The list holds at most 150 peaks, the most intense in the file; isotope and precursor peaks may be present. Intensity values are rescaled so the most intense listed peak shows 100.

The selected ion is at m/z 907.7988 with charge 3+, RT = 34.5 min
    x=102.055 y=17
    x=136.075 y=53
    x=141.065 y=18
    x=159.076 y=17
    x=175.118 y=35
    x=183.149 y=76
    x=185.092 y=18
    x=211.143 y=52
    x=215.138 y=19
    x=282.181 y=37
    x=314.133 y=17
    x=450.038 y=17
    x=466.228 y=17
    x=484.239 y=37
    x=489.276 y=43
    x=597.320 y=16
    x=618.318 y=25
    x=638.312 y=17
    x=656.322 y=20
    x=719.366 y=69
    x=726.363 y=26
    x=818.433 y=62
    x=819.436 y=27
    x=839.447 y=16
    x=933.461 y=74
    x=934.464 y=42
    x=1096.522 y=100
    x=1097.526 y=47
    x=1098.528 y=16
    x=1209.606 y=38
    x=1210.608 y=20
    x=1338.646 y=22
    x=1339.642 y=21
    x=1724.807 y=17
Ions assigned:
ion	m/z
y(1)	175.12
y(4)	489.28
y(5)	618.32
y(6)	719.37
y(7)	818.43
y(8)	933.46
y(9)	1096.52
y(10)	1209.61
y(11)	1338.65
y(12)++	726.36
b(2)	159.08
b(2)-H2O	141.07
b(7)-H2O	656.32
int. LP-CO	183.15
int. LP	211.14
int. TL	215.14
int. ALP	282.18
int. PIASD	484.24
int. PIASDL	597.32
imm. E	102.06
imm. Y	136.08
y(7) 13C	819.44
y(8) 13C	934.46
y(9) 13C	1097.53
y(9) 13C2	1098.53
y(10) 13C	1210.61
y(11) 13C	1339.64
Matches:
  GTETTLALPIASDLELYDVTENSLR (secure, 98%)
Modified residues: none
Formula: C118H193N29O44
Theoretical neutral mass: 2720.3756 Da
Explained intensity: 90%
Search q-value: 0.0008
Observed mass: 2720.375 Da

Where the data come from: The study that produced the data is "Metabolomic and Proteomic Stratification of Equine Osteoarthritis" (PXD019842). Taxonomy: Equus caballus. The sample: material: synovial fluid; extract: ProteoMiner depleted. Proteins were subjected to digestion with trypsin. The instrument in this experiment was Q Exactive.